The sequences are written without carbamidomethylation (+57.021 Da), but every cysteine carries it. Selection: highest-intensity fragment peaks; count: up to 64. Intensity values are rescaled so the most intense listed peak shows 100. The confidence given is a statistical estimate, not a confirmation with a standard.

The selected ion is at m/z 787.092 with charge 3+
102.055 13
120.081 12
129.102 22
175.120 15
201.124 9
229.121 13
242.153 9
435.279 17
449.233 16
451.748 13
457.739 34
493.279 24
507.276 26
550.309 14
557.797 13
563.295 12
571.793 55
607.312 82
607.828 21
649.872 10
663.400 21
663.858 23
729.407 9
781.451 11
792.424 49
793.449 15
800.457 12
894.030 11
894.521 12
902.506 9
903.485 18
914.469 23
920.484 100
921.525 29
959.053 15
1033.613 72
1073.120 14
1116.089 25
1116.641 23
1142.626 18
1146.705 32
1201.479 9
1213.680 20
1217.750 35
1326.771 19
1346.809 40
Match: RKSDLEANVEALIQEIDFLR
Confidence: near certain
Close rivals: none
Mods: none | Calculated monoisotopic mass: 2358.2543 Da | Explained intensity: 47% | Cleavages seen: 10 of 19 | Neutral mass: 2358.254 Da | Residues whose order the peaks leave open: R1-N8, E15-I16, F18-L19
Peak identities:
102.06  E immonium
120.08  F immonium
175.12  y1
201.12  internal DL-CO
229.12  internal DL
435.28  y3
449.23  b8-NH3^2+
451.75  y7-H2O^2+
457.74  b8^2+
507.28  b9^2+
550.31  y4
571.79  b10^2+
607.31  b11^2+
663.86  b12^2+
792.42  y6
914.47  b8
920.48  y7

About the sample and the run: The sample analysed here came from Homo sapiens. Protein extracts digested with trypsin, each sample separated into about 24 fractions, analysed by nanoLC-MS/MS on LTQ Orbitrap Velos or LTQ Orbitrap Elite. Fragmented by HCD.